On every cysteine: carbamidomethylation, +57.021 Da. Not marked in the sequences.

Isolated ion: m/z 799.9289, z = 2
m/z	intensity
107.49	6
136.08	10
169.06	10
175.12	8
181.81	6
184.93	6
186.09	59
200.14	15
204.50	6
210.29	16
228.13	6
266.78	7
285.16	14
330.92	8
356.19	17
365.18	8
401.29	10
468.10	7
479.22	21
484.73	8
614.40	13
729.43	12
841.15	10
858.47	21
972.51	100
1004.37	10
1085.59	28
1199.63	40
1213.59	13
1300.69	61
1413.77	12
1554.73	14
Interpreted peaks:
ion	m/z
y1	175.12
y3	401.29
y5	614.40
y6	729.43
y7	858.47
y8	972.51
y9	1085.59
y10	1199.63
y11	1300.69
y12	1413.77
b2	186.09
b2-NH3	169.06
internal NI-CO	200.14
internal NI	228.13
Top hit: GQLTNINEDNVLLR 99%
Modifications: none
Calculated mass: 1597.8424 Da
Error: +0.5 ppm
Explained intensity: 68%
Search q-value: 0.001
From protein: Ferritin (LOC551651, A0A7M7MU23)
Residues: 110-123
Species: Apis mellifera
Stretches of unproven order: G1-Q2, N10-V11

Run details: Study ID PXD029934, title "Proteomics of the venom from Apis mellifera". Source species: Apis mellifera. The proteins underwent trypsin digestion. Spectra from Q Exactive HF-X.